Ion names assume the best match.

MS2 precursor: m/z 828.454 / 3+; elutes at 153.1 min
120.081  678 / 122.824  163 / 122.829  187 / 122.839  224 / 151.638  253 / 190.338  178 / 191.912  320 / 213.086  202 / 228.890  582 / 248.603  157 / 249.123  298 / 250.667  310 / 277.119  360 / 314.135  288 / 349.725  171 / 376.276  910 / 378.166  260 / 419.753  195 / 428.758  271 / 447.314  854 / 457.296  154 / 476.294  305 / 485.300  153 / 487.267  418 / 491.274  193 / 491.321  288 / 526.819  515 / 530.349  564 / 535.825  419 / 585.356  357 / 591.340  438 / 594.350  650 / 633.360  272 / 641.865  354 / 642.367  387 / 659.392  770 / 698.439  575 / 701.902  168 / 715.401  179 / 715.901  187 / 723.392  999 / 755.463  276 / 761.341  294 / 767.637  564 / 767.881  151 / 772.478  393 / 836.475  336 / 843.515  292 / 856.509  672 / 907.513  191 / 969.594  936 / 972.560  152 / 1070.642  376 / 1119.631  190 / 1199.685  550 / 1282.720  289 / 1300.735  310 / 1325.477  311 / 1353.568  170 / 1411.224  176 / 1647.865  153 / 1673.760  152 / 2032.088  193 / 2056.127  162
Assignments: imm F at 120.081, TF internal at 249.123, FE internal at 277.119, y1 at 376.276, ETF internal at 378.166, y2 at 447.314, b2 at 457.296, y3-CH4SO at 530.349, b3 at 585.356, y3 at 594.350, y4-CH4SO at 659.392, b4 at 698.439, y4 at 723.392, b5 at 755.463, y5-CH4SO at 772.478, y5 at 836.475, y6-CH4SO at 843.515, b6 at 856.509, y6 at 907.513, b7 at 969.594, y7-CH4SO at 972.560, b8 at 1070.642, y8-CH4SO at 1119.631, b9 at 1199.685, b10-H2O at 1282.720, b10 at 1300.735
Candidate sequences:
1. [TMT6plex]-LNQIGTLTETFEAIEM[Oxidation]AK[TMT6plex] | secure
Mods: a TMT 6/10/11-plex tag on the N-terminus, oxidation on M16 and a TMT 6/10/11-plex tag on K18 | Monoisotopic mass: 2482.3395 Da | Explained intensity: 55% | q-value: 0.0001 | Protein match: Enolase (eno, A0A171JAF8) | Species: Lacticaseibacillus rhamnosus | Measured neutral mass: 2482.340 Da | Residues whose order the peaks leave open: L1-N2, F11-E12

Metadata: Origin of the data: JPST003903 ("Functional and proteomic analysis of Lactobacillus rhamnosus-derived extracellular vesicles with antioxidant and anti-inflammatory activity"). The sample was taken from Lacticaseibacillus rhamnosus. Conditions of this sample: strain: BS-Pro-8 (KCTC 15876BP); material: bacterial vesicles (extracellular vesicles and cell-derived vesicles, pooled); method: TMT 6-plex, nano-LC C18, Orbitrap Exploris 480; tmt channels: extracellular vesicles and cell-derived vesicles. Digested with trypsin. For these spectra the fragmentation method was HCD.